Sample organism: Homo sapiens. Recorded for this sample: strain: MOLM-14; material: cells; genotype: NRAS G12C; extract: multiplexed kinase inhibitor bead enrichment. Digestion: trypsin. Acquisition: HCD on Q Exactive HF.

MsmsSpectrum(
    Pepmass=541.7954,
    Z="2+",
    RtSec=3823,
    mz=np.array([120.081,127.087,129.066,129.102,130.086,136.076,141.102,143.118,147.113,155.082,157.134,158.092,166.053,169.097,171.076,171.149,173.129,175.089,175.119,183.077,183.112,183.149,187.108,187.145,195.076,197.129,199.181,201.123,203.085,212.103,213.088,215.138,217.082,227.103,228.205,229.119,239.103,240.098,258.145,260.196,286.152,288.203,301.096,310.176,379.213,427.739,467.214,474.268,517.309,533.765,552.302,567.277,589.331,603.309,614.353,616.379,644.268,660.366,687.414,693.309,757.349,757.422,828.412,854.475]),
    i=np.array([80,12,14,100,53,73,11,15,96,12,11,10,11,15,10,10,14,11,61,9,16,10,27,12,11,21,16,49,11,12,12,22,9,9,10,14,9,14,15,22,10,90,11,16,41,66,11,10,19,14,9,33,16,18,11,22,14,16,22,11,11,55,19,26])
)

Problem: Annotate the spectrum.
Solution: 175.119 = y1 +R; 288.203 = y2 +I; 589.331 = y5 +VSD; 660.366 = y6 +A; 757.422 = y7 +P; 379.213 = y7++; 854.475 = y8 +P; 427.739 = y8++; 229.119 = b2 +EV; 158.092 = y1-NH3; 201.123 = a2; 258.145 = internal-AVS; 567.277 = internal-PPAVSD

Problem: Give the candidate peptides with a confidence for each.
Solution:
1. EVPPAVSDIR: 0.99